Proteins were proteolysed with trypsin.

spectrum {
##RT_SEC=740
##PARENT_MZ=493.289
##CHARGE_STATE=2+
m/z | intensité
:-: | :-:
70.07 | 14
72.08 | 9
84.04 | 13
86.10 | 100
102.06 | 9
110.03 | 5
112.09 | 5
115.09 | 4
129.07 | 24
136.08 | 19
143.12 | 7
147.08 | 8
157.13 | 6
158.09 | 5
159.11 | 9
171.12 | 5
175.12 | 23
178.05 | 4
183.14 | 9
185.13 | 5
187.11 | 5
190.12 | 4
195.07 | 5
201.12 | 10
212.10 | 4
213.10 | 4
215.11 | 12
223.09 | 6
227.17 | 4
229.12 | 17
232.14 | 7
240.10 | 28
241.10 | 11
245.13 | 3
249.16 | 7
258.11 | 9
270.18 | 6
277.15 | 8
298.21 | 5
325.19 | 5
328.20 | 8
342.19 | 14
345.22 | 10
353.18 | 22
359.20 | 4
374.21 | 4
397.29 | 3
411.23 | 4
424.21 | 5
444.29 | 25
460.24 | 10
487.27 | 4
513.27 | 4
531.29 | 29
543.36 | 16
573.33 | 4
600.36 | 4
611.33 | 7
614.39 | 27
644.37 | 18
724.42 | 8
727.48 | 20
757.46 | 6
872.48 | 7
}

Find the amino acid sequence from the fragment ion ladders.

At charge 2+, a precursor m/z of 493.289 gives a neutral mass of 984.563 Da.

y fragments, read from the C-terminus, starting with one water and one proton (19.018):
y1 175.12: +156.10 = R
y3 359.20: +184.08 = maybe P + S; order not shown
y4 460.24: +101.04 = T
y5 531.29: +71.05 = A
y6 644.37: +113.08 = L/I
y7 757.46: +113.09 = L/I
y8 872.48: +115.02 = D
Last y -> MH+ (whole peptide): 113.09 = L/I

b ions in order from the N-terminus, measured from a proton (1.007):
b2 229.12: +228.11 = maybe D + L/I, or E + V, or M + P; order not shown
b 724.42: +495.30 = an unread stretch
MH+ less water exceeds the last b ion by 243.14, corresponding to maybe D + K, or R + S; order not shown

Across the two ladders, b 724.42 to the complement of y 359.20: 97.04 = P
Across the two ladders, b 724.42 to the complement of y 175.12: 87.04 = S

The assignment is IDILATPSR, and calculation gives its mass as 984.560 Da. The steps do not tell L from I, so the letters chosen there are not shown by the ladders.

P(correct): 99%
Peak assignments:
86.10  imm(L/I)
531.29  y5
175.12  y1
644.37  y6
229.12  b2
342.19  y3-NH3
70.07  imm(P)
460.24  y4
201.12  a2
724.42  b7
872.48  y8
757.46  y7
112.09  imm(R-NH3)
298.21  int(ILA)
158.09  y1-NH3
359.20  y3
513.27  y5-H2O
245.13  y2-NH3